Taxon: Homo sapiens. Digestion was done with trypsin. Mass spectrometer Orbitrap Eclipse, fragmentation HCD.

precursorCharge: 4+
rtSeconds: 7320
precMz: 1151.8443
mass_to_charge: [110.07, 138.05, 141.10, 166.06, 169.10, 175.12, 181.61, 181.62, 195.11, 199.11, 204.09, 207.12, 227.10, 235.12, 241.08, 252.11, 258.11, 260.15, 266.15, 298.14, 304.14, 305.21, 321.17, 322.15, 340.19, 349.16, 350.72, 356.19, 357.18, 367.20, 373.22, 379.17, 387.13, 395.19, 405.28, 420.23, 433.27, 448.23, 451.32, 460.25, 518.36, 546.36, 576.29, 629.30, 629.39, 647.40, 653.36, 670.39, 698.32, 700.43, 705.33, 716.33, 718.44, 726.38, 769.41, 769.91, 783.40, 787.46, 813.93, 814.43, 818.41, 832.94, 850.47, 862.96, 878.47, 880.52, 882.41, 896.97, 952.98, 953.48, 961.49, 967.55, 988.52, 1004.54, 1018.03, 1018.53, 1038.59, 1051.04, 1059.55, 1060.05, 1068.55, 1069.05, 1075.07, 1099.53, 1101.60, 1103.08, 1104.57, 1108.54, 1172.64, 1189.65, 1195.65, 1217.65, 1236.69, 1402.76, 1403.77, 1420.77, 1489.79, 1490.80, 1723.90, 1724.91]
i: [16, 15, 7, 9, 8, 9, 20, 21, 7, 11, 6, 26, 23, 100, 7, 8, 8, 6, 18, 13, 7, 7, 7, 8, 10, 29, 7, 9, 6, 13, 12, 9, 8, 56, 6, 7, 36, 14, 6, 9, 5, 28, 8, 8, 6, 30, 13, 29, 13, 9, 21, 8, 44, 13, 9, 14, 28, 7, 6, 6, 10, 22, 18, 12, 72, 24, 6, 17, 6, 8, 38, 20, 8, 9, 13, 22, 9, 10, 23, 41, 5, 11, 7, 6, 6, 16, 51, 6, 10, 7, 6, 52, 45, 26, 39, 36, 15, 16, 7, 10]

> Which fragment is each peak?
175.12 is y1, 373.22 is y3, 460.25 is y4, 670.39 is y6, 880.52 is y8, 967.55 is y9, 1038.59 is y10, 1236.69 is y12, 1420.77 is y14, 1108.54 is y21^2+, 433.27 is b1, 546.36 is b2, 647.40 is b3, 718.44 is b4, 878.47 is b5, 1104.57 is b7, 1217.65 is b8, 726.38 is b10^2+, 783.40 is b11^2+, 832.94 is b12^2+, 896.97 is b13^2+, 961.49 is b14^2+, 1018.03 is b15^2+, 1103.08 is b17^2+, 356.19 is y3-NH3, 653.36 is y6-NH3, 1402.76 is y14-H2O, 1489.79 is y15-H3PO4, 813.93 is y16-H3PO4^2+, 1723.90 is y17-H3PO4, 1059.55 is y21-H3PO4^2+, 1099.53 is y21-H2O^2+, 629.39 is b3-H2O, 700.43 is b4-H2O, 952.98 is b14-NH3^2+, 405.28 is a1, 518.36 is a2, 850.47 is a5, 1189.65 is a8, 141.10 is AP-CO internal, 169.10 is AP internal, 195.11 is PP internal, 199.11 is PT internal, 207.12 is PH-CO internal, 227.10 is PE internal, 235.12 is PH internal, 252.11 is HN internal, 258.11 is QE internal, 266.15 is APP internal, 298.14 is PAE internal, 340.19 is PEL internal, 349.16 is PHN internal, 357.18 is VQE internal, 387.13 is C[Carbamidomethyl]PE internal, 395.19 is PPAE internal, 448.23 is PHNV internal, 576.29 is PHNVQ internal, 629.30 is PPAEPH internal, 705.33 is PHNVQE internal, 110.07 is immonium H, 305.21 is whole tag, 814.43 is y16-H3PO4^2+ iso1, 953.48 is b14-NH3^2+ iso1, 1018.53 is b15^2+ iso1, 1060.05 is y21-H3PO4^2+ iso1, 1403.77 is y14-H2O iso1, 1490.80 is y15-H3PO4 iso1, 1724.91 is y17-H3PO4 iso1

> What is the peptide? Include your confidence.
[TMTpro]-QLTAC[Carbamidomethyl]PELPHNVQEILGLAPPAEPHS[Phospho]PSPTASPLPLSPTR
Certainty: 0.95

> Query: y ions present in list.
y1, y3, y4, y6, y8, y9, y10, y12, y14 and y21.

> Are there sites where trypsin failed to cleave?
There are none.